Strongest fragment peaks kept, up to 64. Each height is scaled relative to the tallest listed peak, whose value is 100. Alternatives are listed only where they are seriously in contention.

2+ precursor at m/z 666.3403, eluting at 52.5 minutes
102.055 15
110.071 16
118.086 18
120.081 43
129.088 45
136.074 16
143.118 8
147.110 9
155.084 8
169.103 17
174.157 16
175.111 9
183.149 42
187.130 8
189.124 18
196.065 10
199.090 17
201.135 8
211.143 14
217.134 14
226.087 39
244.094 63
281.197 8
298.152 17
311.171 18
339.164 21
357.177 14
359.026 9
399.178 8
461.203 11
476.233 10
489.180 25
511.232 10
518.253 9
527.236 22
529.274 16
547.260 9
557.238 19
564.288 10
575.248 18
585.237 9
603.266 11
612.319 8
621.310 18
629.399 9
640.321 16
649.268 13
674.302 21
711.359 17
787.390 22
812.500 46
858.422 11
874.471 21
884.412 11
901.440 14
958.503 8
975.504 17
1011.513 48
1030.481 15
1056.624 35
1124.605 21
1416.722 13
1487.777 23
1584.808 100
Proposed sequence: ENLFFNHQLAV (0.99)
Modified residues: none
Chemical formula: C62H90N16O17
Calculated monoisotopic mass: 1330.6670 Da
Matched intensity: 23%
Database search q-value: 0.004
Precursor neutral mass: 1330.666 Da
Order not shown by the fragments: E1-N2, F4-Q8
Ions assigned:
102.055	a1
110.071	H immonium
118.086	y1
120.081	F immonium
189.124	y2
244.094	b2
339.164	b3-H2O
357.177	b3
399.178	int FNH
527.236	int FNHQ
884.412	b7-H2O
975.504	y8
1030.481	b8

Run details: Digestion enzyme: trypsin.